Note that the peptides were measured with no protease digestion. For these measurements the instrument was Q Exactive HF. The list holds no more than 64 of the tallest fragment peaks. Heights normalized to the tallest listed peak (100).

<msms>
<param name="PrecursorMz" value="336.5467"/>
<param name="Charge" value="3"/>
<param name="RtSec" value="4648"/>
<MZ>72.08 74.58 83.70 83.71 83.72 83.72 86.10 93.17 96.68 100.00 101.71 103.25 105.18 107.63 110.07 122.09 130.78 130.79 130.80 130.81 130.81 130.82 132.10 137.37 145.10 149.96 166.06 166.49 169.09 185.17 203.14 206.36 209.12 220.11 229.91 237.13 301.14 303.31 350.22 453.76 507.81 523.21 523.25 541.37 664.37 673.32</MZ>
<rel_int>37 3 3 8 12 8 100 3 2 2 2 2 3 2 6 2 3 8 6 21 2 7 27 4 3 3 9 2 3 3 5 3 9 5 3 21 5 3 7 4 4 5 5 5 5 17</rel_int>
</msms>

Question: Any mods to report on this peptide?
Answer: No modification to report.

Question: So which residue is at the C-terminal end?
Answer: That is leucine or isoleucine (L/I).

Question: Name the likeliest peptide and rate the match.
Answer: VHLKDLVAL
Est. probability: 0.95
Competing matches: none close

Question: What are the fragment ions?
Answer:
132.10  y_1
203.14  y_2
237.13  b_2
350.22  b_3
72.08  immonium V
86.10  immonium L/I
110.07  immonium H

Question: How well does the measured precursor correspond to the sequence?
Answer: Error in ppm: +0.7 (calculated m/z 336.5464).